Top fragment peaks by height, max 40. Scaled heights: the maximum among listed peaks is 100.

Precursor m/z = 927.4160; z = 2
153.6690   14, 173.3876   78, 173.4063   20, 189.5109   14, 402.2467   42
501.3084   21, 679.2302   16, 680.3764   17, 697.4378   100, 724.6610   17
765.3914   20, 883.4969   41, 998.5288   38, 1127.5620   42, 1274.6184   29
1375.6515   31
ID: EGEYTM(ox)EDGQ(deam)PVVAGVR (confidence 0.95)
Elemental formula: C77H120N20O31S | Calculated mass: 1852.8149 Da | Error: +1.4 ppm | Matched intensity: 64% | Backbone bonds with an ion: 8 of 16 | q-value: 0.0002 | Species: Ferrimicrobium acidiphilum
Matched peaks: 402.2467 y4, 501.3084 y5, 697.4378 y7, 883.4969 y9, 998.5288 y10, 1127.5620 y11, 1274.6184 y12, 1375.6515 y13

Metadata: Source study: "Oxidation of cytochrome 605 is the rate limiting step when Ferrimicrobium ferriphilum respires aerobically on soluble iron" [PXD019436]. The sample comes from Ferrimicrobium acidiphilum DSM 19497. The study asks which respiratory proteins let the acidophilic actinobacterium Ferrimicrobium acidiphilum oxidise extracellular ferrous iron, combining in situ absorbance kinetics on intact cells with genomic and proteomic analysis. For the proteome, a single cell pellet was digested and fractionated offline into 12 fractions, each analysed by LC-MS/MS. The sample: run type: fraction series; strain: DSM 19497; material: cells; fraction: basic reverse phase fraction 03. The enzyme used for digestion was trypsin. Spectra were recorded on Orbitrap Fusion using HCD fragmentation.